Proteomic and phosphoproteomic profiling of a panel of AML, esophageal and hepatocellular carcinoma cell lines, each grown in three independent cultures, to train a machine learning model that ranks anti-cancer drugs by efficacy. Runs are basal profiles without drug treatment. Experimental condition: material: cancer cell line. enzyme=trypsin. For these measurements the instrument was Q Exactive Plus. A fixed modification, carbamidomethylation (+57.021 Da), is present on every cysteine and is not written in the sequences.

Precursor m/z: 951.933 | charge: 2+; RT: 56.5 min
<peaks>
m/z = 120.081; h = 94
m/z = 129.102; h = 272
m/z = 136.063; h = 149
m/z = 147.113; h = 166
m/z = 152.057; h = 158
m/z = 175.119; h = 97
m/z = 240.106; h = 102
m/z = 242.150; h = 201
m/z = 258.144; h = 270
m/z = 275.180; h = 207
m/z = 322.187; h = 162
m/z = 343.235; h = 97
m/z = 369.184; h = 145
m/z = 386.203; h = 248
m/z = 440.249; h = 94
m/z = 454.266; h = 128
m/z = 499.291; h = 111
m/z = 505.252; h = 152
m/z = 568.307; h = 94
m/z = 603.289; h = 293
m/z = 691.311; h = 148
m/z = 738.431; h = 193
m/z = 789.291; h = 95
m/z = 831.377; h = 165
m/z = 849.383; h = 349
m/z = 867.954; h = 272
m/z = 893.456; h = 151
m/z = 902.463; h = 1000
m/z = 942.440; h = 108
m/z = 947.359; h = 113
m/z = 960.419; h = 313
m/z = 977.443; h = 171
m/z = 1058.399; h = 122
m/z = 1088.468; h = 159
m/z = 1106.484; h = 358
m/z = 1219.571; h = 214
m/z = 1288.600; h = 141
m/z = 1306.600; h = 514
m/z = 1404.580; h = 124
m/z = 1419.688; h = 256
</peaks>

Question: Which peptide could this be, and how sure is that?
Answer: SGLQLSLEQGTGENS[Phospho]FR
Match confidence: 0.99

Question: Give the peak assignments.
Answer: 120.08: imm. F; 175.12: y1; 242.15: int. LQ; 258.14: b3; 322.19: y2; 386.20: b4; 499.29: b5; 505.25: y4-H3PO4; 568.31: b6-H2O; 691.31: y6-H3PO4; 789.29: y6; 849.38: y8-H3PO4; 947.36: y8; 977.44: y9-H3PO4; 1058.40: y9-NH3; 1106.48: y10-H3PO4; 1219.57: y11-H3PO4; 1306.60: y12-H3PO4; 1404.58: y12; 1419.69: y13-H3PO4

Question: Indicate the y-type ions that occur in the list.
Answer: y1, y2, y6, y8 and y12.

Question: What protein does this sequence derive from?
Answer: Nuclear autoantigen Sp-100 (SP100, P23497), residues 166 to 182.

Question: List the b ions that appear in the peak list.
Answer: b3, b4 and b5.

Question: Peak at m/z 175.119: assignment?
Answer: The annotation at m/z 175.119 is y1, which stands for the last residue (R), charge 1+.